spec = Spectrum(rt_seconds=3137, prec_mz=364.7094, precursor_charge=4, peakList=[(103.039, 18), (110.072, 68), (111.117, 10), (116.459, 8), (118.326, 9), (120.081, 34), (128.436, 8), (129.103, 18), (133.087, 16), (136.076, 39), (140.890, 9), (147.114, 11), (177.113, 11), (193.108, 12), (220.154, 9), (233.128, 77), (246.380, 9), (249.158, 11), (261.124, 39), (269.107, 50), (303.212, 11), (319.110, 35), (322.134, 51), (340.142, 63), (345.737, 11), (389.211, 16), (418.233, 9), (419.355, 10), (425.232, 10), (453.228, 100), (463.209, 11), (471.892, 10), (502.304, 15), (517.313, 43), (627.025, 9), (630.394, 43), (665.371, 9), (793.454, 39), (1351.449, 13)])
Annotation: 147.11: y1, 303.21: y2, 418.23: y3, 517.31: y4, 630.39: y5, 793.45: y6, 502.30: y8++, 269.11: b2, 340.14: b3, 453.23: b4, 129.10: y1-H2O, 322.13: b3-H2O, 425.23: a4, 233.13: internal PY-CO, 261.12: internal PY, 110.07: H immonium, 136.08: Y immonium
Rank 1: HMALIPYIVDRK
Certainty: secure
Other contenders: none found
Formula: C67H110N18O16S | Monoisotopic mass: 1454.8068 Da | Precursor mass error: +1.2 ppm | Share of listed intensity explained: 70% | Cleavages seen: 9 of 11 | Taxon: Helicobacter pylori | Residues whose order the peaks leave open: H1-M2, I5-P6

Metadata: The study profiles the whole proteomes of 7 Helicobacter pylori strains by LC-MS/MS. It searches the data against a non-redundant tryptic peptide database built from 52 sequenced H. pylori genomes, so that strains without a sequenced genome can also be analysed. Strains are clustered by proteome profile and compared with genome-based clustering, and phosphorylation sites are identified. Sample details: organism: Helicobacter pylori. Peptides were produced with trypsin as the protease.